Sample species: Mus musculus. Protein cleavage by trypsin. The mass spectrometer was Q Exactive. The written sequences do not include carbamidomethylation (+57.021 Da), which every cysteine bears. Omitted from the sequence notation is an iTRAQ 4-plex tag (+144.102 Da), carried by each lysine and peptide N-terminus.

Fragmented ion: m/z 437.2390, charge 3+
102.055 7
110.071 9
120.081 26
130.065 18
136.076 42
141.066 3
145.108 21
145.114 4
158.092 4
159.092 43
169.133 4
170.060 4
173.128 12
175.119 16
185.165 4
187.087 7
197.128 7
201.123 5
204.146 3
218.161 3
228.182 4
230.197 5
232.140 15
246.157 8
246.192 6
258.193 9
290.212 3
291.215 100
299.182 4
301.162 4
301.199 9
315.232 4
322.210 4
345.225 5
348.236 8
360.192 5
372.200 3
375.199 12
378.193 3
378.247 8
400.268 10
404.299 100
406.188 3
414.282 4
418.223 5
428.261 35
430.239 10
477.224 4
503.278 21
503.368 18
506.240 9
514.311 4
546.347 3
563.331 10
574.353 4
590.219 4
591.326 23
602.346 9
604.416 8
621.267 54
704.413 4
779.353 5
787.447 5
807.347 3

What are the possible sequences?
TEMDWVLK
Match confidence: 0.99

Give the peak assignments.
immonium E (102.055), intact tag (145.108), immonium W (159.092), a1 (218.161), b1 (246.157), y1 (291.215), y4²⁺ (345.225), b2 (375.199), y2 (404.299), y3 (503.368), b3 (506.240), b4 (621.267), a5 (779.353), y5-NH3 (787.447), b5 (807.347)

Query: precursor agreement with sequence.
Against the calculated m/z of 437.2403, the error is -3.0 ppm.

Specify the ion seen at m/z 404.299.
That's y2 at m/z 404.299, in other words the last 2 residues (LK), charge 1+.